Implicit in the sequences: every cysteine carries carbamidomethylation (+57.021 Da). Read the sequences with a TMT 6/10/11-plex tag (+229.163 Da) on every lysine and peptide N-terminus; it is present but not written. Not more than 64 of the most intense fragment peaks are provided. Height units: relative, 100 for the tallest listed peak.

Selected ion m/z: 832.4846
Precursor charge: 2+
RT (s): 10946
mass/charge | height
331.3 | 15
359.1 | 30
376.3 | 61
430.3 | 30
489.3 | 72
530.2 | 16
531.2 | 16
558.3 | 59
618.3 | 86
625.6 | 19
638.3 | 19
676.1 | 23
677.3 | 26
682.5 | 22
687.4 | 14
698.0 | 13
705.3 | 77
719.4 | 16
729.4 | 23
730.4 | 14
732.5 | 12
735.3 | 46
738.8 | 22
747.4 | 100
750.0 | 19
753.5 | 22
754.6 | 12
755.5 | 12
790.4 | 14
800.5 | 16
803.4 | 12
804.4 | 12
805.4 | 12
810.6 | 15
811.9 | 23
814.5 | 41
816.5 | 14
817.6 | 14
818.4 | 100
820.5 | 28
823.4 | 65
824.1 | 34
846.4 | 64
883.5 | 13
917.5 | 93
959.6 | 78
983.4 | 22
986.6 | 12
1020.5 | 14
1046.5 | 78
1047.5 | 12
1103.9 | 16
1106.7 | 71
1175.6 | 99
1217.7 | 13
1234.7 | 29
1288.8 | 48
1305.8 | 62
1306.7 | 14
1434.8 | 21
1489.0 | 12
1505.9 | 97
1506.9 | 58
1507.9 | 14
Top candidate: EAQFLVEELK
Confidence in the match: 99%
Formula: C71[13C]8H128N14[15N]2O22
Monoisotopic mass: 1662.9598 Da
Explained intensity: 66%
Protein: Cytochrome P450 2E1 (Cyp2e1, P05182)
Order not shown by the fragments: none
Fragment matches: a1 (331.3), b1 (359.1), y1 (376.3), b2 (430.3), y2 (489.3), a3 (530.2), b3 (558.3), y3 (618.3), a4 (677.3), b4-H2O (687.4), b4 (705.3), y4-H2O (729.4), y4 (747.4), a5 (790.4), b5-H2O (800.5), b5 (818.4), p-H2O²⁺ (823.4), y5 (846.4), b6 (917.5), y6 (959.6), b7 (1046.5), b7 iso1 (1047.5), y7 (1106.7), b8 (1175.6), y8-NH3 (1217.7), y8 (1234.7), b9 (1288.8), y9 (1305.8), y9 iso1 (1306.7)

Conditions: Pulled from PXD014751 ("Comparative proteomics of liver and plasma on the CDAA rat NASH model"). Species: Rattus norvegicus. Sample conditions: strain: Han Wistar (RjHan:WI); time: 12 weeks on diet; diet: CDAA and CSAA animals mixed in one TMT plex. Peptides were produced with trypsin as the protease. Acquisition: CID on Orbitrap Fusion Lumos. MS2 resolution: low (0.5 m/z tolerance).